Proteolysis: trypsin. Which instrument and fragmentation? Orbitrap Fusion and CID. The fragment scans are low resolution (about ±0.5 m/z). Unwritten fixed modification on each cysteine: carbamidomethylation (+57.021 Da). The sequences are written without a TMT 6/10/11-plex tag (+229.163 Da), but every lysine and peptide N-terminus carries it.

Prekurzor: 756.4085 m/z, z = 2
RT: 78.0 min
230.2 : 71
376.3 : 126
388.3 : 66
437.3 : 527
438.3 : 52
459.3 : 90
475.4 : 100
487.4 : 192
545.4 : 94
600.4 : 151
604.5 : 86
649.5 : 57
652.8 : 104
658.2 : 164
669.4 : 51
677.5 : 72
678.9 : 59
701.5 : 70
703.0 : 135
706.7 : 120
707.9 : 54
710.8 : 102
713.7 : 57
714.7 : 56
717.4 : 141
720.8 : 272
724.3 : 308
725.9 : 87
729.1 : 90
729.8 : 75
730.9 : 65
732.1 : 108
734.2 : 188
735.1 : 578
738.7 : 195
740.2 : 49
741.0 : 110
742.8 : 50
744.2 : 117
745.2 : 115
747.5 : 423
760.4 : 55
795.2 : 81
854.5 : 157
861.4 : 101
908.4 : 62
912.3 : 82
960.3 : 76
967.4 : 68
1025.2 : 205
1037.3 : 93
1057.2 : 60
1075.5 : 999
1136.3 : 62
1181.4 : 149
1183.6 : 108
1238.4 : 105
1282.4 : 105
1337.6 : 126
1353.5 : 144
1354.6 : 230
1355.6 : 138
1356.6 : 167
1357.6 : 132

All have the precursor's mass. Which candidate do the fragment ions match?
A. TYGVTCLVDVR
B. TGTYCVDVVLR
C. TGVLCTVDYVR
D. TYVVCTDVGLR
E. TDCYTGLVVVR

Select C (TGVLCTVDYVR).

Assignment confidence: very strong
Peak assignments: 437.3 [y3 +YVR] | 912.3 [y7] | 1025.2 [y8 +L] | 1181.4 [y10 +GV] | 388.3 [b2 +TG] | 487.4 [b3 +V] | 600.4 [b4 +L] | 760.4 [b5 +C] | 861.4 [b6 +T] | 960.3 [b7 +V] | 1075.5 [b8 +D] | 1238.4 [b9 +Y] | 1337.6 [b10 +V] | 459.3 [a3] | 747.5 [precursor-H2O²⁺] | 438.3 [y3+i]